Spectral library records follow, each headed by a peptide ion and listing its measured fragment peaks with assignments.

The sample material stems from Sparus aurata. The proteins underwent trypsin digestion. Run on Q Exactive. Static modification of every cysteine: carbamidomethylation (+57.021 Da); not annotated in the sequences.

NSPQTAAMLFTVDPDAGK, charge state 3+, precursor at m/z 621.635
828.490 ; intensité 999
487.249 ; intensité 980 (y5)
757.453 ; intensité 651
644.369 ; intensité 592
284.159 ; intensité 397
802.392 ; intensité 364 (y8)
460.249 ; intensité 355
638.323 ; intensité 338
683.442 ; intensité 334
602.274 ; intensité 331 (y6)
573.333 ; intensité 330
185.128 ; intensité 326
275.170 ; intensité 260 (y3)
949.458 ; intensité 248 (y9)
941.573 ; intensité 237
701.343 ; intensité 235 (y7)
173.128 ; intensité 203
187.143 ; intensité 185
175.118 ; intensité 185
157.133 ; intensité 176
226.117 ; intensité 174
201.122 ; intensité 170
469.239 ; intensité 166 (y5-18)
174.087 ; intensité 156 (a2)
129.102 ; intensité 152 (y1-18)
670.312 ; intensité 145 (b7)
1042.621 ; intensité 128
143.117 ; intensité 125
266.148 ; intensité 119
136.075 ; intensité 118
147.112 ; intensité 116 (y1)
284.195 ; intensité 111
202.081 ; intensité 106 (b2)
327.164 ; intensité 106 (int(PQT))
197.128 ; intensité 106
801.350 ; intensité 105 (b8)
373.206 ; intensité 104
652.302 ; intensité 103 (b7-18)
319.665 ; intensité 102
169.133 ; intensité 99
302.170 ; intensité 99
204.133 ; intensité 99 (y2)
213.086 ; intensité 98
268.164 ; intensité 98
157.060 ; intensité 95
355.195 ; intensité 93
958.568 ; intensité 92
653.289 ; intensité 90 (b7-17)
600.278 ; intensité 90 (int(PQTAAM))
1129.650 ; intensité 89
784.326 ; intensité 89 (b8-17)
183.112 ; intensité 89
215.138 ; intensité 86
468.280 ; intensité 85
309.154 ; intensité 85 (int(PQT-18))
284.123 ; intensité 85 (int(PDA))
813.400 ; intensité 83
794.474 ; intensité 81
221.127 ; intensité 79
397.243 ; intensité 77
783.339 ; intensité 75 (b8-18)
249.122 ; intensité 68
931.447 ; intensité 67 (y9-18)
276.133 ; intensité 65
Estimated confidence: 99%

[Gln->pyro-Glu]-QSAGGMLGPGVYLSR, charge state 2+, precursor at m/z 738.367
384.150 ; intensité 999 (b5)
848.459 ; intensité 770 (y8)
791.438 ; intensité 360 (y7)
961.542 ; intensité 333 (y9)
515.190 ; intensité 226 (b6)
729.403 ; intensité 226
175.118 ; intensité 216 (y1)
120.081 ; intensité 211
327.129 ; intensité 192 (b4)
538.296 ; intensité 177 (y4)
663.855 ; intensité 149
974.483 ; intensité 144
439.192 ; intensité 128
1229.650 ; intensité 124
136.075 ; intensité 117 (imm(Y))
356.155 ; intensité 112 (a5)
129.102 ; intensité 111
189.069 ; intensité 99 (int(GM))
366.139 ; intensité 93 (b5-18)
201.123 ; intensité 84 (int(LS))
1115.610 ; intensité 81
212.102 ; intensité 76 (int(GPG))
110.071 ; intensité 73
643.409 ; intensité 72
871.540 ; intensité 71
104.053 ; intensité 71 (imm(M))
161.074 ; intensité 71 (int(GM-28))
860.440 ; intensité 70
1000.582 ; intensité 69
147.112 ; intensité 68
262.150 ; intensité 68 (y2)
217.133 ; intensité 68
102.055 ; intensité 65
113.071 ; intensité 61
742.479 ; intensité 59
1087.569 ; intensité 56
375.233 ; intensité 53 (y3)
245.128 ; intensité 51
318.110 ; intensité 48
229.118 ; intensité 44
130.086 ; intensité 43
389.147 ; intensité 42
173.128 ; intensité 41 (int(LS-28))
487.196 ; intensité 41 (a6)
870.538 ; intensité 41
628.273 ; intensité 39 (b7)
270.107 ; intensité 38 (b3)
199.180 ; intensité 38
185.164 ; intensité 37
401.286 ; intensité 36
227.174 ; intensité 36
201.086 ; intensité 36
685.291 ; intensité 36 (b8)
448.229 ; intensité 35
530.328 ; intensité 34
143.118 ; intensité 34
197.127 ; intensité 32
1158.604 ; intensité 32
159.091 ; intensité 31
228.133 ; intensité 31
288.201 ; intensité 31
115.086 ; intensité 31
396.222 ; intensité 30 (y7^2)
254.149 ; intensité 30 (int(PGV))
Estimated confidence: 99%